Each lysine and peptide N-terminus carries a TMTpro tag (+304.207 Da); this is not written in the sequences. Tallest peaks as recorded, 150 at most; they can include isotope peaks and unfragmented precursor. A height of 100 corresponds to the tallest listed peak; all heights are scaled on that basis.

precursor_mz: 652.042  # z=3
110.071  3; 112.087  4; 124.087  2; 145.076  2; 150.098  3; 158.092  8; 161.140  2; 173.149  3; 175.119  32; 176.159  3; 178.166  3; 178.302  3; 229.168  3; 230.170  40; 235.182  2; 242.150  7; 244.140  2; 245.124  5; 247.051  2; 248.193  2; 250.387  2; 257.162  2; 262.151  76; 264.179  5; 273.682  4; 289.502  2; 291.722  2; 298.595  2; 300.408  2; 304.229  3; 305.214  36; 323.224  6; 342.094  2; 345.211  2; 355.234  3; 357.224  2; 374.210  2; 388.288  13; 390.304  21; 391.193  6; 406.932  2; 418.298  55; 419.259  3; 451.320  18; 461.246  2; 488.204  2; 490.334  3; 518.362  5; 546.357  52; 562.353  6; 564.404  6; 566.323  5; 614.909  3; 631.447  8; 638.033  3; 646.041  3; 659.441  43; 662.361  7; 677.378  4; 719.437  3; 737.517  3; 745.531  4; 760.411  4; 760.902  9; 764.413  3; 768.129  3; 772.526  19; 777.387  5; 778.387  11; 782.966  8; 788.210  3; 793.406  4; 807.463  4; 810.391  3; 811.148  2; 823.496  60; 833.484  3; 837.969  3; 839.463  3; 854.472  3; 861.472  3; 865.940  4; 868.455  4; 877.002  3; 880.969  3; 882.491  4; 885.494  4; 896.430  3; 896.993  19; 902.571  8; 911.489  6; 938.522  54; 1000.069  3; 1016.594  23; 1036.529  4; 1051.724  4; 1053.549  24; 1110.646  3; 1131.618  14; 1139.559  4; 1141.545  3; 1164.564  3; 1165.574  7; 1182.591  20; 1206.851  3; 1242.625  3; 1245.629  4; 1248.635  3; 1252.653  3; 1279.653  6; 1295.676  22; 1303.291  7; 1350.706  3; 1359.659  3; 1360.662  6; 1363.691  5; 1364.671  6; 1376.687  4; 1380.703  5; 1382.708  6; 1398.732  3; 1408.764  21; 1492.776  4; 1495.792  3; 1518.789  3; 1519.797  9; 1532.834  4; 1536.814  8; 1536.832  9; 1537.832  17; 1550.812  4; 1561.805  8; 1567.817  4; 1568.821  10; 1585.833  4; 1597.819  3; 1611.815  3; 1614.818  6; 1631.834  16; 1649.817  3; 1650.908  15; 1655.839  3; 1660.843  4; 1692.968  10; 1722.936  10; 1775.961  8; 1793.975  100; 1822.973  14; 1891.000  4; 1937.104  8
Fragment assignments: 175.12 is y(1)+ +R | 262.15 is y(2)+ +S | 391.19 is y(3)+ +E | 823.50 is y(4)+ +K | 938.52 is y(5)+ +D | 1053.55 is y(6)+ +D | 1182.59 is y(7)+ +E | 1295.68 is y(8)+ +L | 1408.76 is y(9)+ +L | 1536.81 is y(10)+ +Q | 418.30 is b(1)+ +L | 546.36 is b(2)+ +Q | 659.44 is b(3)+ +L | 772.53 is b(4)+ +L | 1016.59 is b(6)+ +ED | 1131.62 is b(7)+ +D | 1692.97 is b(9)+ +KE | 158.09 is y(1)-NH3+ | 244.14 is y(2)-H2O+ | 245.12 is y(2)-NH3+ | 1036.53 is y(6)-NH3+ | 1165.57 is y(7)-NH3+ | 1519.80 is y(10)-NH3+ | 390.30 is a(1)+ | 518.36 is a(2)+ | 631.45 is a(3)+ | 646.04 is precursor-H2O+++ | 242.15 is internal-QL | 355.23 is internal-QLL | 562.35 is internal-KE | 677.38 is internal-DKE | 764.41 is internal-DKES | 112.09 is imm(R-NH3) | 305.21 is tag ion
Peptide call: LQLLEDDKESR
P(correct): 99%
Mods: only the fixed ones
Formula: C72[13C]14H146N18[15N]4O28
Bonds covered: 10 of 10
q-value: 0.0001

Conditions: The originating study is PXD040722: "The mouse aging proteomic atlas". Biological source: Mus musculus. Experimental condition: strain: C57BL/6J; genotype: wild type; mixed in run: ages 6, 15, 24 and 30 months. The digesting enzyme was trypsin. Instrument for these spectra: Orbitrap Fusion Lumos.